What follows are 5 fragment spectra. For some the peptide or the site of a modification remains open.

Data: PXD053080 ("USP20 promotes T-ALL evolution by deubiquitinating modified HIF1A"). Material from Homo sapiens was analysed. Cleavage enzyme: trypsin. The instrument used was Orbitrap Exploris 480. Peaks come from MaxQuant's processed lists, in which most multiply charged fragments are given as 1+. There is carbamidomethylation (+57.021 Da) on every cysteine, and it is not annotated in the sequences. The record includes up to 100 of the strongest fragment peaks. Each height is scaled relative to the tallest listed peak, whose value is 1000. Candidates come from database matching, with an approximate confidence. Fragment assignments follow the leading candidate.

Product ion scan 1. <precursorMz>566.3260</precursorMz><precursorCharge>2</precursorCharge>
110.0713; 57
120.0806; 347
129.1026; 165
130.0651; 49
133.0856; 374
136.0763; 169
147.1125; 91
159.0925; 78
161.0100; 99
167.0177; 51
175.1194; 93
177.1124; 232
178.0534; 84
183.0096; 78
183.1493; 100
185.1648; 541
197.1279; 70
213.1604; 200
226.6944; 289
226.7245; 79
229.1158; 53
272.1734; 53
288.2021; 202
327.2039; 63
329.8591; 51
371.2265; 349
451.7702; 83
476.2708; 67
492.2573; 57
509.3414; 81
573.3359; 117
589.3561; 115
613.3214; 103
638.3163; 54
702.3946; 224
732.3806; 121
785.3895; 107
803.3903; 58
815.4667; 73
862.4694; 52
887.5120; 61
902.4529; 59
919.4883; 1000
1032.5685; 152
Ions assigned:
147.1125,y1+ +K
476.2708,y4+ +SEL
589.3561,y5+ +L
862.4694,y7+ +CI
919.4883,y8+ +G
1032.5685,y9+ +L
213.1604,b2+ +VL
129.1026,y1-H2O+
371.2265,y3-H2O+
902.4529,y8-NH3+
185.1648,a2+
Peptide call: VLGCILSELK
Probability correct: 95%
Close rivals: none in contention
Mass error: +0.5 ppm
Cleavages seen: 6 of 9
Neutral mass: 1130.637 Da

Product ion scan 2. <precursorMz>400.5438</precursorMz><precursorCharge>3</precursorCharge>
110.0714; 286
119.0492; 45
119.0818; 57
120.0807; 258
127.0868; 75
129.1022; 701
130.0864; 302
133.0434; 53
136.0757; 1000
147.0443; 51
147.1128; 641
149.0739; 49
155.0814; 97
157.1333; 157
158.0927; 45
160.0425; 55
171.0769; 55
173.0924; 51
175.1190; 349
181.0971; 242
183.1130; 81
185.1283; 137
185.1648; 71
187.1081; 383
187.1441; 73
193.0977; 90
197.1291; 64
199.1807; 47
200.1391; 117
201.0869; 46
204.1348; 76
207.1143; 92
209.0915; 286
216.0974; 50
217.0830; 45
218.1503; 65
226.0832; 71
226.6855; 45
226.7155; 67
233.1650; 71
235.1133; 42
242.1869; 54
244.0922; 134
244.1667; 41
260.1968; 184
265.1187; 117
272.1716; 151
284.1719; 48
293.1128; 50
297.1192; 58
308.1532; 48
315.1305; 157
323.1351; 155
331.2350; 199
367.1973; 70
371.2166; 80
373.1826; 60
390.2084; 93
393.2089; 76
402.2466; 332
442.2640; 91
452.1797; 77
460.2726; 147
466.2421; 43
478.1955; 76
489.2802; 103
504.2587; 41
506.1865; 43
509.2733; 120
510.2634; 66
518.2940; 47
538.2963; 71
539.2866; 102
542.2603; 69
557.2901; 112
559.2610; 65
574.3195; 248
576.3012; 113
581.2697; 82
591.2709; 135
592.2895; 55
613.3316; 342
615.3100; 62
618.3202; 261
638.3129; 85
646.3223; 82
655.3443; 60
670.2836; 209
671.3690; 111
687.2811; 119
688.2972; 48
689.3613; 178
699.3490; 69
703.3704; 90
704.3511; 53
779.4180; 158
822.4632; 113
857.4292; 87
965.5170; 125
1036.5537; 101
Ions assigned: -
Peptide call: none found
Neutral mass: 1198.610 Da

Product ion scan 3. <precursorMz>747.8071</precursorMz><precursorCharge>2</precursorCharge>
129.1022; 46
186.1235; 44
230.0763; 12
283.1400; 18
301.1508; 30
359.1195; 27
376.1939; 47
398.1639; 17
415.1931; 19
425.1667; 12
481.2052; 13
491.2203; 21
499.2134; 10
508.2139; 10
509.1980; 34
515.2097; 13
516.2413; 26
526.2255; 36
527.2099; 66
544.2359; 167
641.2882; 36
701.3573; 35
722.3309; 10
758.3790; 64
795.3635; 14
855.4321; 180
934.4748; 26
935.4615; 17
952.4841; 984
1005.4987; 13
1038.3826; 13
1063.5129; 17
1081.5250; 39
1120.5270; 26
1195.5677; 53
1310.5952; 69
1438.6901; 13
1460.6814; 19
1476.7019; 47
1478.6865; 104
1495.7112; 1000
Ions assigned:
1038.3826,y10+
129.1022,y1-H2O+
186.1235,y2-H2O+
Peptide call: IEDVGSDEEDDSGK
Probability correct: 60%
Close rivals: none in contention
Neutral mass: 1493.600 Da

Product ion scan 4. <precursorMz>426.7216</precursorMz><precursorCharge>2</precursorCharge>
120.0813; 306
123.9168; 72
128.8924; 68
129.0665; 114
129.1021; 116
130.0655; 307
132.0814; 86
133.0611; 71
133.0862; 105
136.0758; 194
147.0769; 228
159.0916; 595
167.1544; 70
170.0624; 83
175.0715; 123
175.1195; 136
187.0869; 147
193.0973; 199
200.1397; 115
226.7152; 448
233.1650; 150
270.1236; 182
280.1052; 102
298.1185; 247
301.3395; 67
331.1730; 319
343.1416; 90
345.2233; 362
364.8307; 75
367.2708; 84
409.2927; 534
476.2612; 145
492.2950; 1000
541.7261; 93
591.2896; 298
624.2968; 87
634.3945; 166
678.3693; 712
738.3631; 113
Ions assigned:
175.1195,y1+ +R
345.2233,y3+ +GL
492.2950,y4+ +F
678.3693,y5+ +W
175.0715,b2+ +SS
331.1730,y5-NH3++
343.1416,b3-H2O+
147.0769,a2+
120.0813,imm(F)
159.0916,imm(W)
Peptide call: SSWFGLR
Probability correct: 65%
Close rivals: none in contention
Neutral mass: 851.429 Da

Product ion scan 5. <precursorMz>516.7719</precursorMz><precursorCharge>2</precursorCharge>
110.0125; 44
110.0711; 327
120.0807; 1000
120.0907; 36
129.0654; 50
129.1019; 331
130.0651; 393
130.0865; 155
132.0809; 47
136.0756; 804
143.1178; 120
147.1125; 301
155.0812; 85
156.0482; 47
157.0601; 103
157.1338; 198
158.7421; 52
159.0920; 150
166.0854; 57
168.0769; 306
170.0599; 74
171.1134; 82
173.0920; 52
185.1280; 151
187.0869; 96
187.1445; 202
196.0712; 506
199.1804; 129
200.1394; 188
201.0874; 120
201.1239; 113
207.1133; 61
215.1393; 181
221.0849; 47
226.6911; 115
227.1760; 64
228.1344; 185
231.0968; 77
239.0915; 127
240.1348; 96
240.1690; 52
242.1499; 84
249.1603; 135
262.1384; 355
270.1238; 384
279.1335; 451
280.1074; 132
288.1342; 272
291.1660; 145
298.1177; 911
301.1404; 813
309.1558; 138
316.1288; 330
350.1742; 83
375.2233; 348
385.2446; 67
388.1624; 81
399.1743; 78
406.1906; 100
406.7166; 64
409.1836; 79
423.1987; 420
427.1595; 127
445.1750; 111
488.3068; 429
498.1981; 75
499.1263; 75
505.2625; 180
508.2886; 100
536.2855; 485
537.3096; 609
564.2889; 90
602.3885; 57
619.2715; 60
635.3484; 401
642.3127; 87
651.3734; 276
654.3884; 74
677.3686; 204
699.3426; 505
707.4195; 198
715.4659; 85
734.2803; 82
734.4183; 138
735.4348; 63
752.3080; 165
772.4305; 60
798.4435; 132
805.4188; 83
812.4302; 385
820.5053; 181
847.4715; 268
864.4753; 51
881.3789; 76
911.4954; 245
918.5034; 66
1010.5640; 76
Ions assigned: -
Peptide call: unidentified
Neutral mass: 1031.529 Da